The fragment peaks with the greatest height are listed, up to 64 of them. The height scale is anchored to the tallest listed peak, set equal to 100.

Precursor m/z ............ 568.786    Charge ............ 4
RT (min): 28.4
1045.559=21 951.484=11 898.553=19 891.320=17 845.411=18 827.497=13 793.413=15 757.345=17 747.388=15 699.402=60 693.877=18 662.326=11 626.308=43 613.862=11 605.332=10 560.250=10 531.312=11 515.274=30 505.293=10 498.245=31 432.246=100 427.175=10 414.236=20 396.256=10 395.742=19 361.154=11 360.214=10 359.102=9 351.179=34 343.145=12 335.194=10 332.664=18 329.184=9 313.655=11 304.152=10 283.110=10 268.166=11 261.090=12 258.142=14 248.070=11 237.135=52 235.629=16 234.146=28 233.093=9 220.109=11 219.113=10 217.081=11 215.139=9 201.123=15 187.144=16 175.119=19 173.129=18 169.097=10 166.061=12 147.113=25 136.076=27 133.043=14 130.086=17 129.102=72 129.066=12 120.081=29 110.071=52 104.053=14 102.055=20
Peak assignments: 102.055 imm. E, 104.053 imm. M, 110.071 imm. H, 120.081 imm. F, 129.102 y1-H2O, 130.086 y1-NH3, 133.043 imm. C(cam), 147.113 y1, 169.097 internal PA, 173.129 internal SL-CO, 201.123 internal SL, 234.146 y2, 237.135 b2, 248.070 internal C(+57.02)S, 261.090 internal ME, 268.166 internal PAV, 313.655 b5^2+, 329.184 internal SLQ, 335.194 y3, 343.145 internal C(+57.02)SL-H2O, 351.179 b3, 361.154 internal C(+57.02)SL, 414.236 y4-H2O, 432.246 y4, 498.245 b4, 505.293 y10-NH3^2+, 531.312 y5, 613.862 y12^2+, 626.308 b5, 693.877 y13^2+, 699.402 y7, 757.345 b6, 827.497 y8, 898.553 y9
Proposed peptide: VHNFQMEC(+57.02)SLQAKPAVPTSK 99%
Molecular formula: C98H158N28O30S2
Monoisotopic mass: 2271.1140 Da
Stretches of unproven order: V1-H2, S9-Q11, P14-A15

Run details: Sample conditions: run type: standard. Acquired with HCD fragmentation. These are synthetic peptides, not a digest.